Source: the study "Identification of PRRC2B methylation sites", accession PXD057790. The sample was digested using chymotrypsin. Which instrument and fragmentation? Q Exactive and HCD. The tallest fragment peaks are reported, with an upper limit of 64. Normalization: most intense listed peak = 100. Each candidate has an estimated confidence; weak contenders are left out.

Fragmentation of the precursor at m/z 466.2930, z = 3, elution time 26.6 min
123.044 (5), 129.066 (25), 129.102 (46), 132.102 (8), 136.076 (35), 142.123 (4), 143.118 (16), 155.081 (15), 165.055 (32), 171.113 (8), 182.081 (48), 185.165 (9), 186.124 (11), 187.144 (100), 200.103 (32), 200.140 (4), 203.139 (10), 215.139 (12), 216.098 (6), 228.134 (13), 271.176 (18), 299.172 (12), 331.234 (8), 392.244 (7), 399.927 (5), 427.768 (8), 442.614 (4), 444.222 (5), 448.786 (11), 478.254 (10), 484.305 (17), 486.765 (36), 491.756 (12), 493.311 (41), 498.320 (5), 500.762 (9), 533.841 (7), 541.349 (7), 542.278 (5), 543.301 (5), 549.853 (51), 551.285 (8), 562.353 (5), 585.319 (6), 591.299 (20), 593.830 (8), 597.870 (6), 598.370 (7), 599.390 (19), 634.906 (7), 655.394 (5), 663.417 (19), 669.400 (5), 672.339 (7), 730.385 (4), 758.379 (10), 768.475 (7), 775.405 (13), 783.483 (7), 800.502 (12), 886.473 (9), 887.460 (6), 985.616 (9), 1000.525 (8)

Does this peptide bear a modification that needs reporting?
The answer is no.

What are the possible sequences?
  AGAVIGKGGKNIKAL, probability 0.99

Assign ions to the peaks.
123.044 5 none
129.066 25 b2
129.102 46 none
132.102 8 y1
136.076 35 none
142.123 4 none
143.118 16 none
155.081 15 none
165.055 32 none
171.113 8 none
182.081 48 none
185.165 9 none
186.124 11 none
187.144 100 none
200.103 32 b3
200.140 4 none
203.139 10 y2
215.139 12 none
216.098 6 none
228.134 13 GAV internal
271.176 18 a4
299.172 12 b4
331.234 8 y3
392.244 7 y8-NH3^2+
399.927 5 y12^3+
427.768 8 none
442.614 4 y14^3+
444.222 5 none
448.786 11 none
478.254 10 none
484.305 17 none
486.765 36 none
491.756 12 none
493.311 41 y10^2+
498.320 5 none
500.762 9 none
533.841 7 none
541.349 7 none
542.278 5 none
543.301 5 none
549.853 51 y11^2+
551.285 8 none
562.353 5 none
585.319 6 none
591.299 20 none
593.830 8 none
597.870 6 b13^2+
598.370 7 b13^2+ isotope
599.390 19 y12^2+
634.906 7 y13^2+
655.394 5 none
663.417 19 y14^2+
669.400 5 none
672.339 7 none
730.385 4 none
758.379 10 none
768.475 7 none
775.405 13 none
783.483 7 none
800.502 12 y8
886.473 9 none
887.460 6 none
985.616 9 y10
1000.525 8 none